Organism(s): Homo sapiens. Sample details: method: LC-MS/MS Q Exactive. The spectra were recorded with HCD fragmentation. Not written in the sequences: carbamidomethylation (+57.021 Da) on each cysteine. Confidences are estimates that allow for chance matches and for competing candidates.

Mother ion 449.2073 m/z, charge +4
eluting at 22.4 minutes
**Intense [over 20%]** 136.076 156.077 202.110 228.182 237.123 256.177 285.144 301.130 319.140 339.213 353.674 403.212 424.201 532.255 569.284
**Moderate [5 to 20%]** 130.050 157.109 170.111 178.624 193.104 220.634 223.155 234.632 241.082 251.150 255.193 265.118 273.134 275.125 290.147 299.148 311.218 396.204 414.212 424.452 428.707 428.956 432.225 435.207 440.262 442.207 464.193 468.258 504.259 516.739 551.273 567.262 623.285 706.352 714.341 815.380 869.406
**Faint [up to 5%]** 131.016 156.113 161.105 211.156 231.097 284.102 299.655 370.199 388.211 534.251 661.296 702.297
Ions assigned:
156.08	y1
319.14	y2
432.23	y3
569.28	y4
285.14	y4^2
353.67	y5^2
869.41	y6
435.21	y6^2
516.74	y7^2
567.26	y8^2
256.18	b2
403.21	b3
202.11	b3^2
532.26	b4
661.30	b5
301.13	y2-18
414.21	y3-18
551.27	y4-18
339.21	b3-64
193.10	b3-18^2
468.26	b4-64
228.18	a2
504.26	a4
223.16	int(HI-28)
231.10	int(ET)
237.12	int(TY-28)
251.15	int(HI)
265.12	int(TY)
275.13	int(HH)
388.21	int(HHI)
464.19	int(YYH)
136.08	immonium Y
Sequence: RVM[Oxidation]EETYYHHIYH
Estimated confidence: 99%
Modifications: oxidation on M3
Error: +0.5 ppm
Explained intensity: 71%
Bonds covered: 11 of 12
Protein match: Protein adenylyltransferase FICD (FICD, Q9BVA6)
Stretches of unproven order: R1-V2